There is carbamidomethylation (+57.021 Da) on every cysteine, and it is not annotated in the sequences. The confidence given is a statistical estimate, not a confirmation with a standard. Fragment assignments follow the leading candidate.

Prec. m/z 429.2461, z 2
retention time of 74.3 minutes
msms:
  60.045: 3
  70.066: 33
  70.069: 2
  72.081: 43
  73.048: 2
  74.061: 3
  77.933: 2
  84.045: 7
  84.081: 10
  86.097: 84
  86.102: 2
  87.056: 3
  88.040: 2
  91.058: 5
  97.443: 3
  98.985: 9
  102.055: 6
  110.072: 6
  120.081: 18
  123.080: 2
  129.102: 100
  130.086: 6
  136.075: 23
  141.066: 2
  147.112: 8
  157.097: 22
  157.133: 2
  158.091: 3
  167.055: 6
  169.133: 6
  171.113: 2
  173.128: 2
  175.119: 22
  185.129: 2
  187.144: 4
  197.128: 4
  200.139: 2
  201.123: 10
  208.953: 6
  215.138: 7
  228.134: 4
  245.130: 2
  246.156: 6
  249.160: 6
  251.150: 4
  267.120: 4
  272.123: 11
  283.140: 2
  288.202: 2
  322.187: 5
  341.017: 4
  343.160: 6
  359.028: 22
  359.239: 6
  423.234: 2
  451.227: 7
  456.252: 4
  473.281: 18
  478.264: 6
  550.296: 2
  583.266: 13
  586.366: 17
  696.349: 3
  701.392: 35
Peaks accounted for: 72.081 [immonium V] | 86.097 [immonium L/I] | 87.056 [immonium N] | 88.040 [immonium D] | 129.102 [a2] | 157.097 [b2] | 157.133 [internal LA-CO] | 158.091 [y1-NH3] | 175.119 [y1] | 185.129 [internal LA] | 200.139 [internal LN-CO] | 228.134 [internal LN] | 246.156 [y2] | 272.123 [b3] | 343.160 [internal DLN] | 359.239 [y3] | 456.252 [y4-NH3] | 473.281 [y4] | 586.366 [y5] | 701.392 [y6]
Best match: GVDLNLAR
Chance of being right: 99%
Modified residues: none
Chemical formula: C36H64N12O12
Precursor mass error: +1.1 ppm
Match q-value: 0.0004
Protein: Calcium/calmodulin-dependent protein kinase kinase 2 (Camkk2, Q8C078)
Taxon: Mus musculus
Observed mass: 856.478 Da
Order taken from the database: G1-V2

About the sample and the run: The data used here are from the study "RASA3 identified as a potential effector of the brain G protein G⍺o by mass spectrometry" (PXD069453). The sample was taken from Mus musculus. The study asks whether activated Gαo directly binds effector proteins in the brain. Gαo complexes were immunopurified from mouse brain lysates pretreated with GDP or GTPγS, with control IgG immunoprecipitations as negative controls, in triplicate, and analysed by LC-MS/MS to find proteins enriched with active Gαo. Sample details: material: whole brain lysate immunoprecipitate; treatment: anti-Gαo IP, GDP; dose: 100 µM nucleotide; extract: gel plug in-gel tryptic digest. The sample was digested using trypsin. The peptide ions were fragmented by HCD; the mass spectrometer was Q Exactive Plus.